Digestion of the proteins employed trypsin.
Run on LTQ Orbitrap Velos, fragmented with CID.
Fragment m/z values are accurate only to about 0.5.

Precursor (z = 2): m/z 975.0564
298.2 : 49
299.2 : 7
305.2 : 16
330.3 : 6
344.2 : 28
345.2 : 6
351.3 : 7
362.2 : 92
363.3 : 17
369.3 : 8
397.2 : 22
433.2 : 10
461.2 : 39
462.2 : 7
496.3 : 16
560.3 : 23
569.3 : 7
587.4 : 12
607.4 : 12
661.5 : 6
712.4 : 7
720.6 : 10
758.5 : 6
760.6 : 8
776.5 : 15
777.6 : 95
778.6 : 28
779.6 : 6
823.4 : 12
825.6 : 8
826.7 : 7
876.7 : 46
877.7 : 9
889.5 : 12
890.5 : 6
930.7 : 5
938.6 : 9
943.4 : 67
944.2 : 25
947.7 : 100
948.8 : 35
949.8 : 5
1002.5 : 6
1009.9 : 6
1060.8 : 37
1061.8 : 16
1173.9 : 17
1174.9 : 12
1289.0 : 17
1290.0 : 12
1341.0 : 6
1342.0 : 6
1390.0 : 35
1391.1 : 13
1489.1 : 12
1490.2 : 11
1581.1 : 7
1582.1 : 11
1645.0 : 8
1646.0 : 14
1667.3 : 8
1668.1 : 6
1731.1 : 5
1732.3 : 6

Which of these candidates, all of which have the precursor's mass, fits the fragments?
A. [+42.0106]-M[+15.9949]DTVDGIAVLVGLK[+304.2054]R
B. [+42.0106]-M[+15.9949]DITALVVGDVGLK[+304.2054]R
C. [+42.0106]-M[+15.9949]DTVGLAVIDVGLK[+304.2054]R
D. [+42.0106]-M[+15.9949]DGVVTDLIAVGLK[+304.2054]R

[+42.0106]-M[+15.9949]DGVVTDLIAVGLK[+304.2054]R (D).

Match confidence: high
Ions assigned:
- b2, 305.2
- b3-H2O, 344.2
- b3, 362.2
- b3 M+1, 363.3
- a4, 433.2
- b4, 461.2
- b4 M+1, 462.2
- b5, 560.3
- y8++, 587.4
- y2, 607.4
- b6, 661.5
- y3, 720.6
- b7-H2O, 758.5
- y4-NH3, 760.6
- b7, 776.5
- y4, 777.6
- y4 M+1, 778.6
- y13++, 823.4
- y5, 876.7
- y5 M+1, 877.7
- b8, 889.5
- b8 M+1, 890.5
- y6-NH3, 930.7
- y6, 947.7
- y6 M+1, 948.8
- b9, 1002.5
- y7, 1060.8
- y7 M+1, 1061.8
- y8, 1173.9
- y8 M+1, 1174.9
- y9, 1289.0
- y9 M+1, 1290.0
- y10, 1390.0
- y10 M+1, 1391.1
- y11, 1489.1
- y11 M+1, 1490.2
- y13, 1645.0